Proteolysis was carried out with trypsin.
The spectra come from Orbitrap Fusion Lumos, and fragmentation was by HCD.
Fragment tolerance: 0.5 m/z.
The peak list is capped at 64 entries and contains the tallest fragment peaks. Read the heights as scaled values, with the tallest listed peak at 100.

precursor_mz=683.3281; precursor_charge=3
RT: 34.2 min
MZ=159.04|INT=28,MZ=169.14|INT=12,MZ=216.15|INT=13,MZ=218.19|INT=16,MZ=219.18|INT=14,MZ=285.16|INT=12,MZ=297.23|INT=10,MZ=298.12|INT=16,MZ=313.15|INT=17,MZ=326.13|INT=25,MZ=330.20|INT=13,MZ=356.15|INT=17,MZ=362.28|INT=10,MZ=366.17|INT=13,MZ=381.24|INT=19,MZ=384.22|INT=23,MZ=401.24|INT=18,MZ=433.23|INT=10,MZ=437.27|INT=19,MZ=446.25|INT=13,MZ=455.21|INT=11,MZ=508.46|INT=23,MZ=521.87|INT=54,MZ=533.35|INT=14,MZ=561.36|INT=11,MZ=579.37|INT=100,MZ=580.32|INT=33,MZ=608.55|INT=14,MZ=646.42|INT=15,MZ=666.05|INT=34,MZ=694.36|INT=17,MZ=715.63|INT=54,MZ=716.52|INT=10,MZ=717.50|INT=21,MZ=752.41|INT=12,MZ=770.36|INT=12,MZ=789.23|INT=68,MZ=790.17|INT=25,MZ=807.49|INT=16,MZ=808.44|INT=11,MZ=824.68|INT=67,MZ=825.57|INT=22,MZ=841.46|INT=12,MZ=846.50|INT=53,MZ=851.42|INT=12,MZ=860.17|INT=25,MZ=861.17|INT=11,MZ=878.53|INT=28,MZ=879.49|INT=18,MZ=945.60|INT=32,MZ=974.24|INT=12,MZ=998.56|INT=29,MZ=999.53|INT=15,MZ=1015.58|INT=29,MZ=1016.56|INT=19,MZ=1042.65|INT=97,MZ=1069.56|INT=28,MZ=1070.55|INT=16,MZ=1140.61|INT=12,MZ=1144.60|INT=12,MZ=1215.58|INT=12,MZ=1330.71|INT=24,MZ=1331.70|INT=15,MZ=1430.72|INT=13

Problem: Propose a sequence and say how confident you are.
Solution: TGGNAAFVDAEHALDPTYAK
Est. probability: 99%

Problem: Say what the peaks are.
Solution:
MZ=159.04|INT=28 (b2),MZ=169.14|INT=12 (?),MZ=216.15|INT=13 (b3),MZ=218.19|INT=16 (y2),MZ=219.18|INT=14 (?),MZ=285.16|INT=12 (?),MZ=297.23|INT=10 (?),MZ=298.12|INT=16 (?),MZ=313.15|INT=17 (b4-NH3),MZ=326.13|INT=25 (?),MZ=330.20|INT=13 (b4),MZ=356.15|INT=17 (?),MZ=362.28|INT=10 (?),MZ=366.17|INT=13 (?),MZ=381.24|INT=19 (y3),MZ=384.22|INT=23 (b5-NH3),MZ=401.24|INT=18 (b5),MZ=433.23|INT=10 (?),MZ=437.27|INT=19 (?),MZ=446.25|INT=13 (?),MZ=455.21|INT=11 (b6-NH3),MZ=508.46|INT=23 (y9^2+ or b11-H2O^2+),MZ=521.87|INT=54 (?),MZ=533.35|INT=14 (?),MZ=561.36|INT=11 (y5-H2O),MZ=579.37|INT=100 (y5),MZ=580.32|INT=33 (y5 13C),MZ=608.55|INT=14 (y11^2+),MZ=646.42|INT=15 (?),MZ=666.05|INT=34 (y12^2+),MZ=694.36|INT=17 (y6),MZ=715.63|INT=54 (y13^2+),MZ=716.52|INT=10 (?),MZ=717.50|INT=21 (?),MZ=752.41|INT=12 (?),MZ=770.36|INT=12 (?),MZ=789.23|INT=68 (y14^2+),MZ=790.17|INT=25 (?),MZ=807.49|INT=16 (y7),MZ=808.44|INT=11 (y7 13C),MZ=824.68|INT=67 (y15^2+),MZ=825.57|INT=22 (?),MZ=841.46|INT=12 (?),MZ=846.50|INT=53 (?),MZ=851.42|INT=12 (?),MZ=860.17|INT=25 (y16^2+),MZ=861.17|INT=11 (?),MZ=878.53|INT=28 (y8),MZ=879.49|INT=18 (y8 13C),MZ=945.60|INT=32 (y18^2+),MZ=974.24|INT=12 (y19^2+),MZ=998.56|INT=29 (y9-NH3),MZ=999.53|INT=15 (y9-NH3 13C),MZ=1015.58|INT=29 (y9),MZ=1016.56|INT=19 (y9 13C),MZ=1042.65|INT=97 (?),MZ=1069.56|INT=28 (?),MZ=1070.55|INT=16 (?),MZ=1140.61|INT=12 (?),MZ=1144.60|INT=12 (y10),MZ=1215.58|INT=12 (y11),MZ=1330.71|INT=24 (y12),MZ=1331.70|INT=15 (y12 13C),MZ=1430.72|INT=13 (?)